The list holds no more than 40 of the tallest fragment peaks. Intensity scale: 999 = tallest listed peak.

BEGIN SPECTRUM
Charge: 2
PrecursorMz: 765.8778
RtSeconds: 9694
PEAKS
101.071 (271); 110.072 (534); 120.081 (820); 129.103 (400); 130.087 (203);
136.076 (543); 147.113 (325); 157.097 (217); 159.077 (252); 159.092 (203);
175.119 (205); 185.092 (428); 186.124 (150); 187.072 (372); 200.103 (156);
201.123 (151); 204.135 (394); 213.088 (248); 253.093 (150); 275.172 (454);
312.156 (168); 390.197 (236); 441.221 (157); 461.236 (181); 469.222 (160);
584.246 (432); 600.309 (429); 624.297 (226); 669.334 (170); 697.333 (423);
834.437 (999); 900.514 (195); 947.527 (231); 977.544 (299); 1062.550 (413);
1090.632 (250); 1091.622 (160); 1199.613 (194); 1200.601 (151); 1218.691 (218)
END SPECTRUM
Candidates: {"SPFHDIPLYADAGK": "fairly confident"}
PTMs: none
Chemical formula: C71H103N17O21
Error: -6.8 ppm
Explained intensity: 77%
Organism: Gallus gallus
Neutral mass: 1529.741 Da
Cleavage: one end was not made by the enzyme
Residues the ladder does not order: S1-P2, P7-L8
Peak labels: immonium H at 110.072, immonium F at 120.081, y(1)-H2O at 129.103, y(1)-NH3 at 130.087, immonium Y at 136.076, y(1) at 147.113, a(2) at 157.097, int(AD-CO) at 159.077, b(2) at 185.092, y(2)-H2O at 186.124, int(AD) at 187.072, y(2) at 204.135, int(HD) at 253.093, y(3) at 275.172, y(4) at 390.197, y(5) at 461.236, b(4) at 469.222, b(5) at 584.246, y(11)++ at 600.309, y(6) at 624.297, a(6) at 669.334, b(6) at 697.333, y(8) at 834.437, y(9) at 947.527, y(10) at 1062.550, y(11) at 1199.613

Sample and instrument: Recorded for this sample: organism: Gallus gallus; fraction: high-pH fraction 7. Protease for the digest: trypsin. Fragmentation by HCD; spectra measured on Q Exactive.